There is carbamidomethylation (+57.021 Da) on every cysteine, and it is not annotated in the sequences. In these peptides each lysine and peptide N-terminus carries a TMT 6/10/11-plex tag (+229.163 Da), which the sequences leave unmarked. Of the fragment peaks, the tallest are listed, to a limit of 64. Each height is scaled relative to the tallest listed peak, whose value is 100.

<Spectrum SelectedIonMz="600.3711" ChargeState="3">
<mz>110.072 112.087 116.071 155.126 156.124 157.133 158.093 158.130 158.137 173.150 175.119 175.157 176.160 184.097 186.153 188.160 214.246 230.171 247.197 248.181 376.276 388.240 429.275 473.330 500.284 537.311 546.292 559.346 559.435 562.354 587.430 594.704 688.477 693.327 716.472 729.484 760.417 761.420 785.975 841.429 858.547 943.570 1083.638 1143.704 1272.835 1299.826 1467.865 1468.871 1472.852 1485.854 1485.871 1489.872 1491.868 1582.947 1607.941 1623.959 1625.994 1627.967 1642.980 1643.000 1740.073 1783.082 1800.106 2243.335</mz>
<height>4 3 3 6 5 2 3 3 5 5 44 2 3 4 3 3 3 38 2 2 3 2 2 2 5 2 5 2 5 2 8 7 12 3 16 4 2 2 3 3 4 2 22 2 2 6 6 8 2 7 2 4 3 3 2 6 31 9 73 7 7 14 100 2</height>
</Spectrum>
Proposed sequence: KEPEKPIDR
ID confidence: 99%
Monoisotopic mass: 1798.0921 Da
Matched intensity: 30%
Bonds covered: 5 of 8
Organism: Homo sapiens
Residues the ladder does not order: P3-E4, P6-D8
Fragment assignments: 112.087 immonium R-NH3, 158.093 y(1)-NH3, 175.119 y(1), 230.171 cleaved tag, 429.275 y(5) 2+, 500.284 y(4), 559.435 a(1), 587.430 b(1), 688.477 a(2), 716.472 b(2), 1083.638 y(7), 1299.826 b(5)

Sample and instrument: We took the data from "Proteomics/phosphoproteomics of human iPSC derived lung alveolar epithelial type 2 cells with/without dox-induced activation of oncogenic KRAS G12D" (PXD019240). Organism of origin: Homo sapiens. Conditions of this sample: strain: iPSC line with NKX2-1 GFP and SFTPC tdTomato reporters; material: iPSC-derived alveolar epithelial type 2 cells; genotype: doxycycline-inducible KRAS G12D in AAVS1; extract: whole proteome; tmt mix: doxycycline vs vehicle. Protease for the digest: trypsin. The measurements were made on Q Exactive HF-X. The software merged each recognised isotope cluster into one peak at charge 1.